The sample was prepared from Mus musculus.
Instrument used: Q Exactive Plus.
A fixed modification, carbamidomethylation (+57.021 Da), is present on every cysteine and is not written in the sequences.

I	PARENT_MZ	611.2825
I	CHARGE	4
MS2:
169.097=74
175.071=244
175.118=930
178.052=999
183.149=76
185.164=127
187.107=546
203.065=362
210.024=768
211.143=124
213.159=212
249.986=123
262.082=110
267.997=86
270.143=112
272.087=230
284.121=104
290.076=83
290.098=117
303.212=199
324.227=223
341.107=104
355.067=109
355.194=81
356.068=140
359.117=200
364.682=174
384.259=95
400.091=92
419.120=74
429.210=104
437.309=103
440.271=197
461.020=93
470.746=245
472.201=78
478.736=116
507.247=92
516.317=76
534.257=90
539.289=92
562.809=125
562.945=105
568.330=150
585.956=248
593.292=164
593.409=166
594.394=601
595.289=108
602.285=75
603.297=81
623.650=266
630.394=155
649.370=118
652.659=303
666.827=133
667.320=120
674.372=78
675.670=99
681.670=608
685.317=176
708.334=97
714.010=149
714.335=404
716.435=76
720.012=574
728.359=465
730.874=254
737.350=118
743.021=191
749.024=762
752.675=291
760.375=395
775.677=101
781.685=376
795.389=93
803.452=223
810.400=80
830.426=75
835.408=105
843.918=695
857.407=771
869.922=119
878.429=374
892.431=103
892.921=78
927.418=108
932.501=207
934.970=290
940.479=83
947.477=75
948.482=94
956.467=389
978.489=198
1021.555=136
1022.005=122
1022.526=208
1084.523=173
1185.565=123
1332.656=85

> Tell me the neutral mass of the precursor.
By the relation M = (m/z − 1.00728) × 4, M is 2441.101 Da.

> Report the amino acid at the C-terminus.
Arginine, written R.

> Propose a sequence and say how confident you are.
  VSDSSLS[Phospho]PEKFTQVECQHKR (99%)

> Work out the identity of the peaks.
y1	175.118
y2	303.212
y3	440.271
y4	568.330
y5	728.359
y5^2	364.682
y6	857.407
y6^2	429.210
y7	956.467
y7^2	478.736
y8	1084.523
y9	1185.565
y9^2	593.292
y10	1332.656
y10^2	666.827
y11^2	730.874
y12^2	795.389
y13^2	843.918
y13^3	562.945
y14^2	927.418
y16^3	685.317
y17^3	714.335
y18^3	752.675
y19^3	781.685
b2	187.107
y8-17^2	534.257
y13-17^2	835.408
y14-98^2	878.429
y15-98^2	934.970
y16-98^2	978.489
y17-98^2	1022.005
b2-18	169.097
b3-18	284.121
int. SS	175.071
int. SD	203.065
int. EC-28	262.082
int. SDS-18	272.087
int. EC	290.076
int. SDS	290.098
int. PEK	355.194
y10^2 M+1	667.320

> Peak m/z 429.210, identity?
Peak m/z 429.210 -> y6^2: the last 6 residues (ECQHKR), charge 2+.